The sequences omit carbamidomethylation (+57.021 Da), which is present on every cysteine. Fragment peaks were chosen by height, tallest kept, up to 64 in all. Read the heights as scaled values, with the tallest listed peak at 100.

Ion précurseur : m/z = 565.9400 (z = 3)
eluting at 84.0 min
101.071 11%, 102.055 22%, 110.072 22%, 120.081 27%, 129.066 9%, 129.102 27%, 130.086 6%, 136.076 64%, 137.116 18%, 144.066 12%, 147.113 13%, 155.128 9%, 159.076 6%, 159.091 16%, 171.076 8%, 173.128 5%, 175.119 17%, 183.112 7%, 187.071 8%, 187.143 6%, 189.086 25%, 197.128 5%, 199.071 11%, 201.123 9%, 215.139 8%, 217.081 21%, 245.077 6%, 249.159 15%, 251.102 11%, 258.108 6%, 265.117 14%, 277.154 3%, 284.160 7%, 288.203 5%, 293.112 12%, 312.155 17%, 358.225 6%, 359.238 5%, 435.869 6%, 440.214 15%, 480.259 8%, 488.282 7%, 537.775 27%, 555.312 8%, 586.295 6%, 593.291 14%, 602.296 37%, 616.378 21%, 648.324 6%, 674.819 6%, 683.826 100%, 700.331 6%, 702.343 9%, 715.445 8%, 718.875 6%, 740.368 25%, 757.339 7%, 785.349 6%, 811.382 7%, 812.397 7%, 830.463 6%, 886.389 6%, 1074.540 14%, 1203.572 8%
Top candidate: DTIYEDEDVKEAIR (very strong)
Calculated mass: 1694.7999 Da
Precursor mass error: -1.0 ppm
Backbone bonds with an ion: 12 of 13
Protein: Cytochrome b-c1 complex subunit 7 (UQCRB, P14927)
Species: Homo sapiens
Residues the ladder does not order: D1-T2
Ion assignments:
101.071 11% (none), 102.055 22% (immonium E), 110.072 22% (none), 120.081 27% (none), 129.066 9% (none), 129.102 27% (none), 130.086 6% (none), 136.076 64% (immonium Y), 137.116 18% (none), 144.066 12% (none), 147.113 13% (none), 155.128 9% (none), 159.076 6% (none), 159.091 16% (none), 171.076 8% (none), 173.128 5% (none), 175.119 17% (y1), 183.112 7% (none), 187.071 8% (none), 187.143 6% (internal TI-CO), 189.086 25% (a2), 197.128 5% (internal TI-H2O), 199.071 11% (b2-H2O), 201.123 9% (none), 215.139 8% (internal TI), 217.081 21% (b2), 245.077 6% (internal ED), 249.159 15% (internal IY-CO), 251.102 11% (none), 258.108 6% (none), 265.117 14% (internal YE-CO), 277.154 3% (internal IY), 284.160 7% (none), 288.203 5% (y2), 293.112 12% (internal YE), 312.155 17% (b3-H2O), 358.225 6% (y6++), 359.238 5% (y3), 435.869 6% (none), 440.214 15% (none), 480.259 8% (y8++), 488.282 7% (y4), 537.775 27% (y9++), 555.312 8% (none), 586.295 6% (none), 593.291 14% (y10-H2O++), 602.296 37% (y10++), 616.378 21% (y5), 648.324 6% (none), 674.819 6% (y11-H2O++), 683.826 100% (y11++), 700.331 6% (none), 702.343 9% (none), 715.445 8% (y6), 718.875 6% (none), 740.368 25% (y12++), 757.339 7% (none), 785.349 6% (none), 811.382 7% (none), 812.397 7% (none), 830.463 6% (y7), 886.389 6% (none), 1074.540 14% (y9), 1203.572 8% (y10)

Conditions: Sample organism: Homo sapiens. Peptides were fragmented with HCD.